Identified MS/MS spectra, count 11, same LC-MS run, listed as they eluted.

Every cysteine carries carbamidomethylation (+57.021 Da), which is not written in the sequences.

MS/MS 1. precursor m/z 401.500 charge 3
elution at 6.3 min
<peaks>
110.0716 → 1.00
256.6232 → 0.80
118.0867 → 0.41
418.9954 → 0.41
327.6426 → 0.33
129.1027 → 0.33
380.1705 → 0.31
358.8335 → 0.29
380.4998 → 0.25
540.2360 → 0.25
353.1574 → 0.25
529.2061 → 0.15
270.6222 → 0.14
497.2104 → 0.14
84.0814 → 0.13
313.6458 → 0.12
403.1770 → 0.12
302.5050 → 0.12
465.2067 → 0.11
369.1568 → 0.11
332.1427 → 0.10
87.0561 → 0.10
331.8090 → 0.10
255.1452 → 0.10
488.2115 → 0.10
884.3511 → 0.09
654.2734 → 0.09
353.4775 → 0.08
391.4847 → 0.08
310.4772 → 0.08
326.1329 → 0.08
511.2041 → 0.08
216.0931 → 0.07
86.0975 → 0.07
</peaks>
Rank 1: MRDHNM(ox)M(ox)HV
Reliability: 99%
PTMs: oxidation on M6 and oxidation on M7
Chemical formula: C46H75N17O15S3
Bond coverage: 5 of 8
Ions assigned:
110.0716: immonium H
118.0867: y1
327.6426: b5²⁺
380.1705: p-CH4SO³⁺
540.2360: b4
270.6222: b4²⁺
403.1770: b3
87.0561: immonium N
255.1452: y2
884.3511: b7-CH4SO
654.2734: b5

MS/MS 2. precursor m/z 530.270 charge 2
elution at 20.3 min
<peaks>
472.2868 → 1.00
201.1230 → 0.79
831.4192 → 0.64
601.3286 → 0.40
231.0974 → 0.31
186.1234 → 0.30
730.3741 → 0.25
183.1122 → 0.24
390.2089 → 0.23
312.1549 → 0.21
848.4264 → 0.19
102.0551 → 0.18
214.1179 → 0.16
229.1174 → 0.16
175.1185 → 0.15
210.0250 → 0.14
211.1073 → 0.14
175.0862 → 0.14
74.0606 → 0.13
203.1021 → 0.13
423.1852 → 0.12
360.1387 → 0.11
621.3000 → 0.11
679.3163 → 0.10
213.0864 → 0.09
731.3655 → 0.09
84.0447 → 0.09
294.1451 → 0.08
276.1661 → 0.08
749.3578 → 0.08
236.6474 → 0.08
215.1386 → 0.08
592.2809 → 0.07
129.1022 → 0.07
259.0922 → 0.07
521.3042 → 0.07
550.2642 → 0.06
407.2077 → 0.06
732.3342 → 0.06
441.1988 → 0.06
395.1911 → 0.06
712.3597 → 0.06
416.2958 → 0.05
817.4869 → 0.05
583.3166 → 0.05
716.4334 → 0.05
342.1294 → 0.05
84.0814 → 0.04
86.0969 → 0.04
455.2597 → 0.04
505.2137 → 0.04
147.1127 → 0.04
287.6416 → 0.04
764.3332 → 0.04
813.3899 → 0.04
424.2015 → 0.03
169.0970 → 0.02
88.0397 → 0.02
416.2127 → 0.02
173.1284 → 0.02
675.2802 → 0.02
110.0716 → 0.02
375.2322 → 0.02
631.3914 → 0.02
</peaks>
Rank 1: EVTEEPVTR
Reliability: 99%
PTMs: none
Chemical formula: C44H74N12O18
Bond coverage: 7 of 8
Ions assigned:
472.2868: y4
201.1230: a2
831.4192: y7
601.3286: y5
231.0974: int. TE
730.3741: y6
312.1549: b3-H2O
102.0551: a1
229.1174: b2
175.1185: y1
211.1073: b2-H2O
74.0606: immonium T
203.1021: int. TE-CO
360.1387: int. TEE
213.0864: int. TE-H2O
84.0447: immonium E-H2O
276.1661: y2
236.6474: y4²⁺
259.0922: int. EE
407.2077: y7-H2O²⁺
441.1988: b4-H2O
712.3597: y6-H2O
583.3166: y5-H2O
342.1294: int. TEE-H2O
455.2597: y4-NH3
416.2127: y7²⁺
375.2322: y3

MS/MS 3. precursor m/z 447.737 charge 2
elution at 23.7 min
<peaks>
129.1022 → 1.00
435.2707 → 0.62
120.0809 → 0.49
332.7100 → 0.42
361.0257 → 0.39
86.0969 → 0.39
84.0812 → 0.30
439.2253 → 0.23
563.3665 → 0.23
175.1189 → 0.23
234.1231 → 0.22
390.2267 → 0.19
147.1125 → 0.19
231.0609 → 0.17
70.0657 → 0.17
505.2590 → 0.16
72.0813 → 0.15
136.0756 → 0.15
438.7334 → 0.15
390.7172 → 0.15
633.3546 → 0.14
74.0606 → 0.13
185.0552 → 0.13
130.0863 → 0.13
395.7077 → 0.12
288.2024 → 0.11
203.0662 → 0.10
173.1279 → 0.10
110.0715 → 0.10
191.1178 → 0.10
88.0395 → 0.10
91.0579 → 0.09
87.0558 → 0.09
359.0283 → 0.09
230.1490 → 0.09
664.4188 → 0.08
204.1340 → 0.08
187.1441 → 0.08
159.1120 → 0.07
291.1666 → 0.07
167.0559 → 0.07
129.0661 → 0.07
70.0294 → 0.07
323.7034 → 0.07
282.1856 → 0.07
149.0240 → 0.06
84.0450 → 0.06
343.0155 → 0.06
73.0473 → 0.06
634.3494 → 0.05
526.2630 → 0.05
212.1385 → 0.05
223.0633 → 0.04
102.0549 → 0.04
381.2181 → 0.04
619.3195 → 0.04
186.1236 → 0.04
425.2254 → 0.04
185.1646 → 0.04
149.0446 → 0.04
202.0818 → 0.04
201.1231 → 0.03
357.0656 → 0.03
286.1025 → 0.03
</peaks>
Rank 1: DDTKFIR
Reliability: 99%
PTMs: none
Chemical formula: C39H63N11O13
Bond coverage: 6 of 6
Ions assigned:
435.2707: y3
120.0809: immonium F
332.7100: y5²⁺
86.0969: immonium L/I
84.0812: immonium K-NH3
439.2253: p-NH3²⁺
563.3665: y4
175.1189: y1
390.2267: y6²⁺
231.0609: b2
438.7334: p-H2O²⁺
74.0606: immonium T
288.2024: y2
203.0662: a2
88.0395: a1
230.1490: int. TK
664.4188: y5
323.7034: y5-H2O²⁺
282.1856: y4²⁺
212.1385: int. TK-H2O
381.2181: y6-H2O²⁺

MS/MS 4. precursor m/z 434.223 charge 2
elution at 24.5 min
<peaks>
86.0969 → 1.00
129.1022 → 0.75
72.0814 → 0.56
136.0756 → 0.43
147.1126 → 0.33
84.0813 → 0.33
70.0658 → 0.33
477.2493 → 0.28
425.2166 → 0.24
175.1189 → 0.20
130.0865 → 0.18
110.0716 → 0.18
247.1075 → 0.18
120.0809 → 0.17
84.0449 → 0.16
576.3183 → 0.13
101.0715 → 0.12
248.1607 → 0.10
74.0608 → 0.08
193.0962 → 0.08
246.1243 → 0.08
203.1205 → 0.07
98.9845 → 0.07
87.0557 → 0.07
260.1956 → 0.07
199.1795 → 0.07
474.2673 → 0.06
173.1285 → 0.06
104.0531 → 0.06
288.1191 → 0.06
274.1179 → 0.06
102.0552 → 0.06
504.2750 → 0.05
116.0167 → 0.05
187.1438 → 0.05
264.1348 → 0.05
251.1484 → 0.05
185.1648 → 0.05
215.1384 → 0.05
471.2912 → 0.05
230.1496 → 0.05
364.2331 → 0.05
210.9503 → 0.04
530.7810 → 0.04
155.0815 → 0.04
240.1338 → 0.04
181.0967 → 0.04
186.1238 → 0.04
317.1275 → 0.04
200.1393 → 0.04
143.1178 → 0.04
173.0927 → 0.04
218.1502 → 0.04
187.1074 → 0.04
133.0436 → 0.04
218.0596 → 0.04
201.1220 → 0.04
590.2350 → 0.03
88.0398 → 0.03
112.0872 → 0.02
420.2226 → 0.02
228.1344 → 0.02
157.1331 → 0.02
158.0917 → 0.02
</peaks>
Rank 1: QYVGCIK
Reliability: 99%
PTMs: only the fixed ones
Chemical formula: C38H62N10O11S
Bond coverage: 5 of 6
Ions assigned:
86.0969: immonium L/I
129.1022: y1-H2O
72.0814: immonium V
136.0756: immonium Y
147.1126: y1
84.0813: immonium K-NH3
477.2493: y4
425.2166: p-H2O²⁺
130.0865: y1-NH3
84.0449: immonium Q-NH3
576.3183: y5
101.0715: a1
260.1956: y2
274.1179: b2-H2O
264.1348: a2
317.1275: int. VGC
133.0436: immonium C(cam)
218.0596: int. GC
590.2350: b5-H2O
420.2226: y3

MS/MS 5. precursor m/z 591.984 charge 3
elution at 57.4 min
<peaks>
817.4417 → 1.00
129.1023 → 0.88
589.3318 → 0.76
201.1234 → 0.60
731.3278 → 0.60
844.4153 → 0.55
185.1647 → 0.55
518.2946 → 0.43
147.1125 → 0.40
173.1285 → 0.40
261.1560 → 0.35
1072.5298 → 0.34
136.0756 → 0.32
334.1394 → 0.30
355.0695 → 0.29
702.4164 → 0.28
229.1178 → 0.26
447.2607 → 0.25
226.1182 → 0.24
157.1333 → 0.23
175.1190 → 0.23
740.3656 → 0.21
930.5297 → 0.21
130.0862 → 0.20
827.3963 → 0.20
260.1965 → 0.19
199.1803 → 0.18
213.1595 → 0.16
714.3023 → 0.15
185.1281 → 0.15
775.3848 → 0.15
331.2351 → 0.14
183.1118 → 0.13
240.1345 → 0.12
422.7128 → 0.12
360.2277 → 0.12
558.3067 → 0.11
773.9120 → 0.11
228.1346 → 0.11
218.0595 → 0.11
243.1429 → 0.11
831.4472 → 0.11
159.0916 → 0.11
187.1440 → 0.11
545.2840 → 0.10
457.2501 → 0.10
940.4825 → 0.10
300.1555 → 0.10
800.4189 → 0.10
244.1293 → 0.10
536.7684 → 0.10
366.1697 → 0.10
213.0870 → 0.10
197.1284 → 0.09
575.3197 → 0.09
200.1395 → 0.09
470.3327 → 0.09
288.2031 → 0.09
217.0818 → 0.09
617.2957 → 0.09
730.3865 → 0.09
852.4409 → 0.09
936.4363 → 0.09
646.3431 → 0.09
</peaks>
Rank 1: NKTESGNLLDIAASVNK
Reliability: 99%
PTMs: none
Chemical formula: C74H128N22O28
Bond coverage: 12 of 16
Ions assigned:
817.4417: y8
129.1023: y1-H2O
589.3318: y6
201.1234: int. LD-CO
731.3278: b7
844.4153: b8
518.2946: y5
147.1125: y1
261.1560: y2
1072.5298: b10
702.4164: y7
229.1178: int. LD
447.2607: y4
226.1182: b2-NH3
157.1333: int. IA-CO
930.5297: y9
130.0862: y1-NH3
827.3963: b8-NH3
714.3023: b7-NH3
185.1281: int. IA
422.7128: b8²⁺
360.2277: y3
228.1346: int. NL
243.1429: b2
457.2501: y9-NH3²⁺
940.4825: b9-NH3
300.1555: int. DIA
800.4189: y8-NH3
244.1293: y2-NH3
536.7684: b10²⁺
366.1697: b7²⁺
200.1395: int. NL-CO
217.0818: int. ES
617.2957: b6

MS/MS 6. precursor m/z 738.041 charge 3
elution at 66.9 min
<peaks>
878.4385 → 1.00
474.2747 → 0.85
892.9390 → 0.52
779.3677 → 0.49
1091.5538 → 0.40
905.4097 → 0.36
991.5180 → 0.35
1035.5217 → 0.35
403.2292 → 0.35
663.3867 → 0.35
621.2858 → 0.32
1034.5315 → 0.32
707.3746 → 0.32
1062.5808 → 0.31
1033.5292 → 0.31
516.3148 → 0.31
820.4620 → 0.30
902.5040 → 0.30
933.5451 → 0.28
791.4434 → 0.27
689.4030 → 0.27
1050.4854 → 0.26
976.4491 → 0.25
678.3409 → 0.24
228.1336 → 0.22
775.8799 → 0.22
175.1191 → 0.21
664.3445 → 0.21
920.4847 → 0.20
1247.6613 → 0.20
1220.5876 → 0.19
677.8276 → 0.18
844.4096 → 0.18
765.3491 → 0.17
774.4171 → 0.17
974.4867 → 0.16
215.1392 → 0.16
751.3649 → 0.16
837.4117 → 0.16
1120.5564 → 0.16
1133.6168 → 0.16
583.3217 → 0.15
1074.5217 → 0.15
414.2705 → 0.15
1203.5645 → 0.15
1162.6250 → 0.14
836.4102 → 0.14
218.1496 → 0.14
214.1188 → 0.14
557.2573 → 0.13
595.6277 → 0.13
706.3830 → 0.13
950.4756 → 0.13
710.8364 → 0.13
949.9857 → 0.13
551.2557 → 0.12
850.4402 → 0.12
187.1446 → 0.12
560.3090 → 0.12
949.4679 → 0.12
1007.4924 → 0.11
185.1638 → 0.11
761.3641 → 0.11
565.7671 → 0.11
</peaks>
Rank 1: LGEHNIDVLEGNEQFINAAK isolated at M+1
Reliability: 90%
PTMs: none
Chemical formula: C96H151N27O33
Bond coverage: 13 of 19
Ions assigned:
878.4385: b8
779.3677: b7
1091.5538: y10
991.5180: b9
403.2292: y4
663.3867: y6
1034.5315: y9
516.3148: y5
791.4434: y7
664.3445: b6
920.4847: y8
1220.5876: y11
774.4171: y7-NH3
974.4867: b9-NH3
1120.5564: b10
1074.5217: y10-NH3
1203.5645: y11-NH3
218.1496: y2
710.8364: b13²⁺
551.2557: b5
850.4402: a8
761.3641: b7-H2O

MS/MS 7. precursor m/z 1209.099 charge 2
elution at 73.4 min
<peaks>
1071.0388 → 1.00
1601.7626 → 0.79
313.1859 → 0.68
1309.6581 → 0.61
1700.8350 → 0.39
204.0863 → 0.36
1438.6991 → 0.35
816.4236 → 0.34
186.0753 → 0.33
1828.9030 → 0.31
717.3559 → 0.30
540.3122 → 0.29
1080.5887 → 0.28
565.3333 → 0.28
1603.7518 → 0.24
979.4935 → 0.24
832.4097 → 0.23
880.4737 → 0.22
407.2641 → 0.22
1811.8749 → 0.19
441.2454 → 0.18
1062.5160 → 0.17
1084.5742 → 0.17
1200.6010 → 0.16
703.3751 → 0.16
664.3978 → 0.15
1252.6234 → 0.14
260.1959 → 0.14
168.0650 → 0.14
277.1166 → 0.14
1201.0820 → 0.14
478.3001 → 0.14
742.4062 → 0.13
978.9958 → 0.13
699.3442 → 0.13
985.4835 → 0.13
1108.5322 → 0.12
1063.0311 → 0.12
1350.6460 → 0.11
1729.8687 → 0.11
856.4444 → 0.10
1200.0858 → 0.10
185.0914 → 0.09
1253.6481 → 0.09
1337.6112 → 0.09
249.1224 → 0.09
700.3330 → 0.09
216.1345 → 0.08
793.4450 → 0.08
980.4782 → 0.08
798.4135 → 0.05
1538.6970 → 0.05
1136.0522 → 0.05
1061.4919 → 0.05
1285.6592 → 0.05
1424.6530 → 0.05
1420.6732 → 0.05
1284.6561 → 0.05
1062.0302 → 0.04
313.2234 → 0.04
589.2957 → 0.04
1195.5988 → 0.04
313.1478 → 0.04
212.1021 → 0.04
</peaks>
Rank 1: FEPSKQVYEGGDSISEVSAFIK
Reliability: 99%
PTMs: none
Chemical formula: C109H165N25O37
Bond coverage: 16 of 21
Ions assigned:
1071.0388: y20²⁺
1601.7626: y15
313.1859: int. PSK
1309.6581: y13
1700.8350: y16
1438.6991: y14
816.4236: b7
1828.9030: y17
717.3559: b6
540.3122: int. PSKQV
1080.5887: y10
565.3333: y5
979.4935: b8
880.4737: y8
407.2641: y3
1811.8749: y17-NH3
441.2454: int. PSKQ
1062.5160: y20-NH3²⁺
703.3751: int. PSKQVY
664.3978: y6
260.1959: y2
277.1166: b2
478.3001: y4
978.9958: y18²⁺
699.3442: b6-H2O
1108.5322: b9
1200.0858: p-H2O²⁺
185.0914: int. PS
249.1224: a2
700.3330: b6-NH3
216.1345: int. SK
793.4450: y7
798.4135: b7-H2O
1136.0522: b21²⁺
1062.0302: y20-H2O²⁺
589.2957: b5

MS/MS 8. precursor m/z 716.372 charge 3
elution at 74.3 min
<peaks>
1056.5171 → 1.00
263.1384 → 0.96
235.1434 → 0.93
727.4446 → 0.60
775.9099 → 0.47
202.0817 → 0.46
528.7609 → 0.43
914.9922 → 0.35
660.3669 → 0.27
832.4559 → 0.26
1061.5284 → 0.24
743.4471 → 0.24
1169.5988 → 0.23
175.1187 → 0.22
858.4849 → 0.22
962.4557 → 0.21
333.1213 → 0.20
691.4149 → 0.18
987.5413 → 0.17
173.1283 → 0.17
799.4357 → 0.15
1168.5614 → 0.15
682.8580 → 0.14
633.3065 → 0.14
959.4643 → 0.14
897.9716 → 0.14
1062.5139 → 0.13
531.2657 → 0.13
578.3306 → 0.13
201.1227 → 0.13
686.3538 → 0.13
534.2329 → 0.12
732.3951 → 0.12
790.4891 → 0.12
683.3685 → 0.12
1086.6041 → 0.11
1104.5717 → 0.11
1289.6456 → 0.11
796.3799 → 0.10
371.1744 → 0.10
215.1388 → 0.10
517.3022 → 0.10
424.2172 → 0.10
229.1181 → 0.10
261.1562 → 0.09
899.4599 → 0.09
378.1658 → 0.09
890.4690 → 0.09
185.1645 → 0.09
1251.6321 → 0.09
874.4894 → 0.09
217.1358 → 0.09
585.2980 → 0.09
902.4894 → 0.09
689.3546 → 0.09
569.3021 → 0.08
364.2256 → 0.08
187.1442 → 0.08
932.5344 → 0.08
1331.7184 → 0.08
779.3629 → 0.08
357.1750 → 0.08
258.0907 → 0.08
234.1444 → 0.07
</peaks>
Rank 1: SIDRETPYVVEMPLGVVSR
Reliability: 90%
PTMs: none
Chemical formula: C94H155N25O30S
Bond coverage: 6 of 18
Ions assigned:
727.4446: y7
1061.5284: b9
175.1187: y1
858.4849: y8
962.4557: b8
173.1283: a2
531.2657: b9²⁺
201.1227: b2
1086.6041: y10
1289.6456: b11
364.2256: y7²⁺

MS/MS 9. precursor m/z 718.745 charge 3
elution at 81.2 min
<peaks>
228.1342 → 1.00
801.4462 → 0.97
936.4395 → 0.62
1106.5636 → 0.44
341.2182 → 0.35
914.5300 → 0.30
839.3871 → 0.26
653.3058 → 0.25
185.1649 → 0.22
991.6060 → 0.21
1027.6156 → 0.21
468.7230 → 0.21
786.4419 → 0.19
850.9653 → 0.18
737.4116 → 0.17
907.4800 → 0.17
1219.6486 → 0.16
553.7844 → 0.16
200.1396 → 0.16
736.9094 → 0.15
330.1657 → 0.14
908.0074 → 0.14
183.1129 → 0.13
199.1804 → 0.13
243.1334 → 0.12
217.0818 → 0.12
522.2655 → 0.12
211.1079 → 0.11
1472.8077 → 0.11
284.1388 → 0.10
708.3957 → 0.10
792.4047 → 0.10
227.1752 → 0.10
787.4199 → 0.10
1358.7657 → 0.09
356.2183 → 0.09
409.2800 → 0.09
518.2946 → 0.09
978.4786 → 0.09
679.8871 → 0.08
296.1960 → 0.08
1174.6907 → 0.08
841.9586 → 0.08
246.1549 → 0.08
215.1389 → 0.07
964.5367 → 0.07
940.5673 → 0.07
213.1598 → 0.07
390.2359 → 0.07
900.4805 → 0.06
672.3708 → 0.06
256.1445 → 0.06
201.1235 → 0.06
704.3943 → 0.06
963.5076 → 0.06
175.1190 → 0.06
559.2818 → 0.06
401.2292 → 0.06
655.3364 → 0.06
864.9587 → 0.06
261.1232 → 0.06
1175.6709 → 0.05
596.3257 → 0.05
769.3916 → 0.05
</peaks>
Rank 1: LNIIEVGGPSFLLPSVQKDK
Reliability: 99%
PTMs: none
Chemical formula: C99H164N24O29
Bond coverage: 14 of 19
Ions assigned:
228.1342: b2
801.4462: y7
341.2182: b3
914.5300: y8
1027.6156: y9
786.4419: y15²⁺
850.9653: y16²⁺
737.4116: y14²⁺+i
200.1396: a2
736.9094: y14²⁺
199.1804: int. II-CO
243.1334: int. IE
211.1079: b2-NH3
1472.8077: y14
708.3957: y13²⁺
227.1752: int. II
1358.7657: y12
356.2183: int. IIE
518.2946: y4
679.8871: y12²⁺
1174.6907: y10
841.9586: y16-H2O²⁺
215.1389: int. IE-CO
390.2359: y3
704.3943: y6
963.5076: b10-NH3
401.2292: y7²⁺
655.3364: int. PSVQKD
Likely interfering peptide: AKDFRPLYDIPWMFEAR/3 at m/z 719.03, with y1 175.1190, y2 246.1549, y4 522.2655, y5 653.3058, y6 839.3871, y7 936.4395, b9 1106.5636, b10 1219.6486

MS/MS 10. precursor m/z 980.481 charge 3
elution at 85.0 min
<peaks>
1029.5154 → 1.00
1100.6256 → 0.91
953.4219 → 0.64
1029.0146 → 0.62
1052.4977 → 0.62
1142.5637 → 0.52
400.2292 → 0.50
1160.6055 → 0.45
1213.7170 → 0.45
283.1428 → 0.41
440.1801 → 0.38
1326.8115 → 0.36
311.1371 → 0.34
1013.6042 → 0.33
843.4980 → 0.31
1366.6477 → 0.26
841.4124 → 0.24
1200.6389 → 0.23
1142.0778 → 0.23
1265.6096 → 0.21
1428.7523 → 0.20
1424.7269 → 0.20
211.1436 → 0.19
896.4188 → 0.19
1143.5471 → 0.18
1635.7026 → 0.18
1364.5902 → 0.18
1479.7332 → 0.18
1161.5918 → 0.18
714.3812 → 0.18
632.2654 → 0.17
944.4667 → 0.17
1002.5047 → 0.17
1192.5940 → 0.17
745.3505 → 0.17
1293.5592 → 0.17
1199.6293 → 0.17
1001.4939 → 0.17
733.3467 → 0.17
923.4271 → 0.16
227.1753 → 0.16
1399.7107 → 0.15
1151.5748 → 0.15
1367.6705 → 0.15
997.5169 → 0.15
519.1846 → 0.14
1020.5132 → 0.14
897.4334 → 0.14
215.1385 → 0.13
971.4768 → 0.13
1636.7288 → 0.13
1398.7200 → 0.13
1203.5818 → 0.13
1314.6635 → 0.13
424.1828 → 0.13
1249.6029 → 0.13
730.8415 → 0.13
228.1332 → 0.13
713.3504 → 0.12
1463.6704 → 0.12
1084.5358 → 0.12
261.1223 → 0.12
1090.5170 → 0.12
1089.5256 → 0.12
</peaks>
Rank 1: TSNVM(ox)KPTEWAQALTNVVGYLDDSQR
Reliability: 90%
PTMs: oxidation on M5
Chemical formula: C126H199N35O44S
Bond coverage: 9 of 25
Ions assigned:
953.4219: y8
1052.4977: y9
1160.6055: b21²⁺
1366.6477: y12
1265.6096: y11
896.4188: y7
1479.7332: y13
944.4667: b17²⁺
733.3467: y6
1151.5748: y10
1367.6705: y24-NH3²⁺
730.8415: b13²⁺
Likely interfering peptide: MANSDILISGLGGLGVEIAK/2 at m/z 979.54, with b5 519.1846, b6 632.2654, b7 745.3505, y12 1100.6256, y13 1213.7170

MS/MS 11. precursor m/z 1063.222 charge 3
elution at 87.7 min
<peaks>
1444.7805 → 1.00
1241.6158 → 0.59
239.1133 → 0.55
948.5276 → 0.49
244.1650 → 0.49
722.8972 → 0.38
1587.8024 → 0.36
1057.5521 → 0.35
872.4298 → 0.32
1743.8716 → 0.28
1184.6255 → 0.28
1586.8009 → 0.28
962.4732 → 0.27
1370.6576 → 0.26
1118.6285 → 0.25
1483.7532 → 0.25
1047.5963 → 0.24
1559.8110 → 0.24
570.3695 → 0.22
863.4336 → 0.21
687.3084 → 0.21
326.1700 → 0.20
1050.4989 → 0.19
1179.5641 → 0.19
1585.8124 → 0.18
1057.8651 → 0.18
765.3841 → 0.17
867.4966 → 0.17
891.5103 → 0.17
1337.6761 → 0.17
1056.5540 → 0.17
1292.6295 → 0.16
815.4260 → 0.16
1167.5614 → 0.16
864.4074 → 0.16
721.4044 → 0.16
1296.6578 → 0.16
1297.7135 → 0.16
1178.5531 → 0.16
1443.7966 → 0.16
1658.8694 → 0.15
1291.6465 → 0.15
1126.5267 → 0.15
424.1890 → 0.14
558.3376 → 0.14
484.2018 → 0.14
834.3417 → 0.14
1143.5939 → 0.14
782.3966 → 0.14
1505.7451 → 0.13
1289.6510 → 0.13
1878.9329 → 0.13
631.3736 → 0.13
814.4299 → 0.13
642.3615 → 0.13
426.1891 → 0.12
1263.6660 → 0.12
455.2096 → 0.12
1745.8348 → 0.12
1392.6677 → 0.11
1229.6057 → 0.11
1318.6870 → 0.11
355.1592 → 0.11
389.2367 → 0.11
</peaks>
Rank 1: HTIYGDFKPLDEIVDPGFYIHVLEKIE
Reliability: 90%
PTMs: none
Chemical formula: C151H223N33O43
Bond coverage: 10 of 26
Ions assigned:
1444.7805: y12
239.1133: b2
722.8972: y12²⁺
1057.5521: p-NH3³⁺
872.4298: b15²⁺
1743.8716: b15
962.4732: b8
1559.8110: y13
863.4336: b15-H2O²⁺
687.3084: b6
326.1700: int. PLD
765.3841: b13²⁺
867.4966: y7
1056.5540: y18-NH3²⁺
1658.8694: y14
631.3736: y5
455.2096: int. PLDE
1229.6057: b21²⁺
389.2367: y3

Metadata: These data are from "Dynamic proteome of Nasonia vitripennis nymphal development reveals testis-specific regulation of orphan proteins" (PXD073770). Source organism: Nasonia vitripennis. The proteins underwent trypsin digestion. The instrument used was Q Exactive HF.